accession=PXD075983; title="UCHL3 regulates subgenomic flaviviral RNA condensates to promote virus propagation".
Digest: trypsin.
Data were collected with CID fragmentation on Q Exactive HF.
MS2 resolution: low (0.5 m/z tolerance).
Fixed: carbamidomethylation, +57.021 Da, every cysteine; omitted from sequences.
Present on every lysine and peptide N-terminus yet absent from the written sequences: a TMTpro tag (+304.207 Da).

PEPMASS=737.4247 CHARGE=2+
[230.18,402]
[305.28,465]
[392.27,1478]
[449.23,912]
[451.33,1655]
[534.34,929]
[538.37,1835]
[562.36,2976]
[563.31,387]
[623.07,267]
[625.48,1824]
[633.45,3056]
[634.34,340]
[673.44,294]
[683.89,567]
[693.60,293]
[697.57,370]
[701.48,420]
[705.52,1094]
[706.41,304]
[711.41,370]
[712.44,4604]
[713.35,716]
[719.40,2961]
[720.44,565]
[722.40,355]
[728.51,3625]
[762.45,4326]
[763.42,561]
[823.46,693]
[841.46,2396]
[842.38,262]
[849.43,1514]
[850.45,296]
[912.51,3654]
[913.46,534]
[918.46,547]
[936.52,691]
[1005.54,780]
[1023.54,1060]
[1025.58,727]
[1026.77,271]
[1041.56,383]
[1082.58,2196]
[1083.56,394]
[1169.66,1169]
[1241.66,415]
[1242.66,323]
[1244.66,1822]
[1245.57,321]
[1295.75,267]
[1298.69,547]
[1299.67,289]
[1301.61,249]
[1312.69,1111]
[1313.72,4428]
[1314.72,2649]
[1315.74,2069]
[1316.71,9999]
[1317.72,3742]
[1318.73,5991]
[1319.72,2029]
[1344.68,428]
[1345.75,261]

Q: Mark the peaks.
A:
- 392.27: b1
- 449.23: b2
- 451.33: y1
- 534.34: a3
- 538.37: y2
- 562.36: b3
- 563.31: b3 isotope
- 625.48: y3
- 633.45: b4
- 634.34: b4 isotope
- 712.44: y4
- 713.35: y4 isotope
- 728.51: p-18^2+
- 762.45: b5
- 763.42: b5 isotope
- 823.46: y5-18
- 841.46: y5
- 842.38: y5 isotope
- 849.43: b6
- 850.45: b6 isotope
- 912.51: y6
- 913.46: y6 isotope
- 918.46: b7-18
- 936.52: b7
- 1005.54: b8-18
- 1023.54: b8
- 1025.58: y7
- 1026.77: y7 isotope
- 1082.58: y8
- 1083.56: y8 isotope

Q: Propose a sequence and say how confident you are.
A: SGLAESSSK (confidence 0.99)

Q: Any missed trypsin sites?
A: Count: 0.

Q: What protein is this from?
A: Zinc finger protein 638 (ZNF638, Q14966), residues 1447 to 1455.

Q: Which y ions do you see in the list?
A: y1, y2, y3, y4, y5, y6, y7 and y8.

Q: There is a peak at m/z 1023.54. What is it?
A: Ion: b8. m/z: 1023.54. Corresponds to the first 8 residues (SGLAESSS), charge 1+.